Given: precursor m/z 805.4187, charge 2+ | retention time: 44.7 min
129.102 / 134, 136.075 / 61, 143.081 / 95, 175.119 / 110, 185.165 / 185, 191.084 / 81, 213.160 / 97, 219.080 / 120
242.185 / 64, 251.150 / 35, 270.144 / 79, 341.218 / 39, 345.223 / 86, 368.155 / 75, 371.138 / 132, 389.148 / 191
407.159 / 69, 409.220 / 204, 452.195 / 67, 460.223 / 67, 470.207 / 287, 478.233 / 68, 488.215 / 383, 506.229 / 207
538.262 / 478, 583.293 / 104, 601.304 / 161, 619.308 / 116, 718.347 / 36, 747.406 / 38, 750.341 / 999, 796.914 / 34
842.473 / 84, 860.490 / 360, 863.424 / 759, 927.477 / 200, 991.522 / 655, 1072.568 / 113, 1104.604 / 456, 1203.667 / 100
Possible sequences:
1) SMSTVIKLPDESFR (0.99)
Calculated mass: 1608.8181 Da
Fragment assignments: 175.119 (y1), 185.165 (int(VI-CO)), 191.084 (a2), 213.160 (int(VI)), 219.080 (b2), 242.185 (int(IK)), 389.148 (b4-H2O), 407.159 (b4), 409.220 (y3), 478.233 (a5), 488.215 (b5-H2O), 506.229 (b5), 538.262 (y4), 601.304 (b11 2+), 619.308 (b6), 747.406 (b7), 750.341 (y6), 842.473 (b8-H2O), 860.490 (b8), 863.424 (y7), 991.522 (y8), 1072.568 (b10), 1104.604 (y9), 1203.667 (y10)

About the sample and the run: Sampled organism(s): Homo sapiens. The peptides come from proteins digested with trypsin. Ions fragmented via HCD.